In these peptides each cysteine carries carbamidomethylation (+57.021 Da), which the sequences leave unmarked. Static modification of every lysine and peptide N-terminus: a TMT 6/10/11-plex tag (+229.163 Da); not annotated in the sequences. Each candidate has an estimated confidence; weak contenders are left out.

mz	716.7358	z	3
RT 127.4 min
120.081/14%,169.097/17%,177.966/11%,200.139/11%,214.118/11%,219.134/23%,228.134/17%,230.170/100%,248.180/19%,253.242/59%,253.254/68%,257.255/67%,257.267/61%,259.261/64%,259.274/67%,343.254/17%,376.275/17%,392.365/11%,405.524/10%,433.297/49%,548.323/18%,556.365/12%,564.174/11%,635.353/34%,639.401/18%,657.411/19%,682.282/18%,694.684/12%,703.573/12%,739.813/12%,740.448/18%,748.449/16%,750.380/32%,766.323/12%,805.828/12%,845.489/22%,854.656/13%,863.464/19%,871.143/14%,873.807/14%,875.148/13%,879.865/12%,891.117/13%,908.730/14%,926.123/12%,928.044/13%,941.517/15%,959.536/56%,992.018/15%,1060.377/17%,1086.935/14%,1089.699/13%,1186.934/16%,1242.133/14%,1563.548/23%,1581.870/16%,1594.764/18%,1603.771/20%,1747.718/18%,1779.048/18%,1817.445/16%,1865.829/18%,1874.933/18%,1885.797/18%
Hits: {"IVGGTTSNINVLN[+0.9840]SN[+0.9840]GK": 0.99}
Modified residues: deamidation on N13 and deamidation on N15; Elemental formula: C86[13C]8H160N22[15N]2O32; Cleavages seen: 11 of 16; Protein match: Hemicentin (MGAL_10B047027, A0A8B6FU41); Location: 1884-1900; Neutral mass: 2147.186 Da; Residues whose order the peaks leave open: V2-G4, T6-S7, I9-V11
Matched peaks:
mz,ion
214.118,int(VGG)
230.170,whole tag
343.254,b1
376.275,y1
433.297,y2
548.323,y3
556.365,b4
635.353,y4
639.401,b5-H2O
657.411,b5
740.448,b6-H2O
750.380,y5
845.489,b7
863.464,y6
941.517,b8-H2O
959.536,b8

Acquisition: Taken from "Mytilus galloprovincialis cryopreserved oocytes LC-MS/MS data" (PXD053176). Taxonomy: Mytilus galloprovincialis. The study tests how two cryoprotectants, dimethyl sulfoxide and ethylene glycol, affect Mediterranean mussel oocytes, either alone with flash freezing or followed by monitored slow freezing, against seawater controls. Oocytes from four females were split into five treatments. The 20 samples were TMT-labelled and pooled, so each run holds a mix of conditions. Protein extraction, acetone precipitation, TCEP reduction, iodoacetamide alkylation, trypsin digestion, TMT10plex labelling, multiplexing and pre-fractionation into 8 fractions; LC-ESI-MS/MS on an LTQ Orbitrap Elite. Enzyme: trypsin. The instrument used was LTQ Orbitrap Elite.